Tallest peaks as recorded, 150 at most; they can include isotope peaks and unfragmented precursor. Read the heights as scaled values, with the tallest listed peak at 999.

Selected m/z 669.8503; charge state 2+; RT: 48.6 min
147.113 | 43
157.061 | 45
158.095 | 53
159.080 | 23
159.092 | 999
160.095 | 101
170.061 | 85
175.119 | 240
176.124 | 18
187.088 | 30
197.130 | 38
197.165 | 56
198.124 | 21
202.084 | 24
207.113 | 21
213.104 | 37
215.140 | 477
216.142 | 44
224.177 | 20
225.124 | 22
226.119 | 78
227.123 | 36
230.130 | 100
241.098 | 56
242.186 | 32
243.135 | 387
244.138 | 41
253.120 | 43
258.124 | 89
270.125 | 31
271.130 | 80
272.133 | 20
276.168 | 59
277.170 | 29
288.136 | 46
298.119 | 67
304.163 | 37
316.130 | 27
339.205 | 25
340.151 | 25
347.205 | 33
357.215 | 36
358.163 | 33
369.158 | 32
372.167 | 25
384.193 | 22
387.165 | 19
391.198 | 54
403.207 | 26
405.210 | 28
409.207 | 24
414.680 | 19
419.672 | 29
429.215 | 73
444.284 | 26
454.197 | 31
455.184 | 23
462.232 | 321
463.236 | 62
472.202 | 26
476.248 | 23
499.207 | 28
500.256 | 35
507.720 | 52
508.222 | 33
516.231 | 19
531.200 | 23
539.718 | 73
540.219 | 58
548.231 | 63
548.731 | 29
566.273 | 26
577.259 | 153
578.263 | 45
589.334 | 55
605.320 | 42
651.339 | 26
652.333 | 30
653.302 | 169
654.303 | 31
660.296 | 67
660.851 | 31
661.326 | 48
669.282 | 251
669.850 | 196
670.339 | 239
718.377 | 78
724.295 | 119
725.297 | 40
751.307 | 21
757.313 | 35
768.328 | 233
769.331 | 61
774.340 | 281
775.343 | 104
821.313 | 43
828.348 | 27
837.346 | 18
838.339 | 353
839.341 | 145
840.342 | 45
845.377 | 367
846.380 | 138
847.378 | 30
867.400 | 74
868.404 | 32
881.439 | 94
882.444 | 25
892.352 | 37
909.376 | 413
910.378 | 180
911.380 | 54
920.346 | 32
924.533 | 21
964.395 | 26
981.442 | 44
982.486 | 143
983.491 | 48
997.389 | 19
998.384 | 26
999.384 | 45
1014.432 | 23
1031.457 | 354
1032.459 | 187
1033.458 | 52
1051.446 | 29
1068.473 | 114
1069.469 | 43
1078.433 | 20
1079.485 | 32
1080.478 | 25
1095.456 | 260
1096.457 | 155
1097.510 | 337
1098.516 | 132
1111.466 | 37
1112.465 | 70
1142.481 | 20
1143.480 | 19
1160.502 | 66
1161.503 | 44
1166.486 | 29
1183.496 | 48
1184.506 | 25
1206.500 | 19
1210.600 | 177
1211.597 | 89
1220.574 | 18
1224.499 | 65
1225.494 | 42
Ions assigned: y1 175.119; y3 347.205; y4 476.248; y5 589.334; y6 718.377; y7 881.439; y8 982.486; y9 1097.510; y10 1210.600; b2 242.186; b3 357.215; y1-NH3 158.095; b2-H2O 224.177; b3-H2O 339.205; precursor-H2O++ 660.851; precursor++ 669.850; y1 iso1 176.124; y7 iso1 882.444; y8 iso1 983.491; y9 iso1 1098.516; y10 iso1 1211.597
First choice: KLDTYEIETAR
Confidence: 0.99
Not ruled out: none
PTMs: none; Elemental formula: C58H95N15O21; Calculated monoisotopic mass: 1337.6827 Da; Error: +2.5 ppm; Share of listed intensity explained: 15%; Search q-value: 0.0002; Protein match: Uncharacterized protein (A0A8R2M8Z2); Protein positions: 71-81; Residues whose order the peaks leave open: T9-A10
Likely also present: IEWANM(+15.99)DGTER [z=2] - b2 243.135; y2 304.163; y3 405.210; b3 429.215; y4 462.232; y5 577.259; y6 724.295; y7 838.339; y8 909.376; y9 1095.456; y10 1224.499

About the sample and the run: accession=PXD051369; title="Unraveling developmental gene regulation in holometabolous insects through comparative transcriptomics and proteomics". Sample from Bombyx mori. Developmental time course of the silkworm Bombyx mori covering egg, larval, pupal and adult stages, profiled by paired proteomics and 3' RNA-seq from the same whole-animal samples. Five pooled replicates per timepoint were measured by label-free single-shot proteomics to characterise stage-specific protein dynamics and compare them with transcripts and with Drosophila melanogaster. Conditions of this sample: material: whole animal; time: pupa, day 3 post-pupation; stage: pupa. Digestion: trypsin. Recorded with HCD fragmentation (instrument: Orbitrap Exploris 480).